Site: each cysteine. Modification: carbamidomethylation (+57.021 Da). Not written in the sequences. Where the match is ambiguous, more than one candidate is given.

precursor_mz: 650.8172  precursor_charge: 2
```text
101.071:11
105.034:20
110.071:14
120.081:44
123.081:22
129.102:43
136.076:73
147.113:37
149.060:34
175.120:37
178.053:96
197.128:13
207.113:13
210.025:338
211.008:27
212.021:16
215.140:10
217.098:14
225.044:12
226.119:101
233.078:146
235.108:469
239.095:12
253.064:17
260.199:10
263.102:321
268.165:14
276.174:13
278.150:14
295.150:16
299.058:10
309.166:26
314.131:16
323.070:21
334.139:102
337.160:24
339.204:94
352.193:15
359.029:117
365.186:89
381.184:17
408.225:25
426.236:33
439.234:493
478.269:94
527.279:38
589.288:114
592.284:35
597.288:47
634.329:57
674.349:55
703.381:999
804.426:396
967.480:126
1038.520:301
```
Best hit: DFAYTPQISMK (99%)
Modifications: none; Precursor mass error: +2.2 ppm; Share of listed intensity explained: 63%; Bonds covered: 8 of 10; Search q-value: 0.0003; From protein: 3-beta hydroxysteroid dehydrogenase/isomerase domain-containing protein (CHLRE_12g518650v5, A8J664)
Labelled peaks: 147.11: y1; 278.15: y2; 365.19: y3; 478.27: y4; 703.38: y6; 352.19: y6^2; 804.43: y7; 967.48: y8; 1038.52: y9; 263.10: b2; 334.14: b3; 129.10: y1-H2O; 295.15: y5-NH3^2; 235.11: a2; 226.12: int(PQ); 339.20: int(PQI); 426.24: int(PQIS); 101.07: Q immonium; 120.08: F immonium; 136.08: Y immonium

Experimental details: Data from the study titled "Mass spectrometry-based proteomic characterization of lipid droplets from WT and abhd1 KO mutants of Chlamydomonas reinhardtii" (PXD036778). Biological source: Chlamydomonas reinhardtii. Lipid droplets isolated by sucrose gradient flotation from French-press lysed N-starved cells, detergent and salt washed, trypsin digested, nanoLC-MS/MS on Q Exactive HF, label-free. Sample conditions: material: isolated lipid droplets; treatment: nitrogen starvation; genotype: abhd1-1 knockout. Protease used: trypsin. Acquired on Q Exactive HF.